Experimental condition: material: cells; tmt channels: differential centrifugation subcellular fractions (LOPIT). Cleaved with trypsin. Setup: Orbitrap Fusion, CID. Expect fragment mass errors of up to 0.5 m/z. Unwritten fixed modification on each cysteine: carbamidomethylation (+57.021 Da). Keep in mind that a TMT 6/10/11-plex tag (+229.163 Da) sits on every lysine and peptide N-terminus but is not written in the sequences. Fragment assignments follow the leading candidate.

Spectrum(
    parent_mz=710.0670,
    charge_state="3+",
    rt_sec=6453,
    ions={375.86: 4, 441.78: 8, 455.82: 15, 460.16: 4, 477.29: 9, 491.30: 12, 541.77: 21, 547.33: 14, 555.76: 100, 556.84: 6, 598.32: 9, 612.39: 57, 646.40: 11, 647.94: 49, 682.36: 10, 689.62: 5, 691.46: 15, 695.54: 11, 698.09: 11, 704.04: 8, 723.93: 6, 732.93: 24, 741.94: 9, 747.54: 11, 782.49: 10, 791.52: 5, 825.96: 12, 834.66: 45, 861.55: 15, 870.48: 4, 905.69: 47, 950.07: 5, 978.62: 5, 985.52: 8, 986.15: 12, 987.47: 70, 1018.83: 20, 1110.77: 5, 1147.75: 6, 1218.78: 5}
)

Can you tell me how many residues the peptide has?
15 residues long.

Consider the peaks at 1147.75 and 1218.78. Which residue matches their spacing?
The peaks are 71.03 apart, matching alanine (A) with residue mass 71.04.

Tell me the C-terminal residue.
R = arginine.

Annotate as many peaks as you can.
375.86 is b2(2+), 455.82 is b3(2+), 460.16 is y4, 491.30 is b4(2+), 547.33 is y5, 555.76 is b5(2+), 612.39 is b6(2+), 646.40 is y6, 647.94 is b7(2+), 691.46 is b8(2+), 732.93 is b9-H2O(2+), 741.94 is b9(2+), 747.54 is y7, 782.49 is b10-H2O(2+), 791.52 is b10(2+), 834.66 is y8, 861.55 is b12-H2O(2+), 870.48 is b12(2+), 905.69 is y9, 1018.83 is y10, 1110.77 is b5, 1147.75 is y11, 1218.78 is y12

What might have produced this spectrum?
KYCAEIASTVSALTR
Confidence: firm

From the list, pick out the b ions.
b2, b3, b4, b5, b6, b7, b8, b9, b10 and b12.

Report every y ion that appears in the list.
y4, y5, y6, y7, y8, y9, y10, y11 and y12.

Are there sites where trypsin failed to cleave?
The missed-cleavage count is 1, with no cut after K1.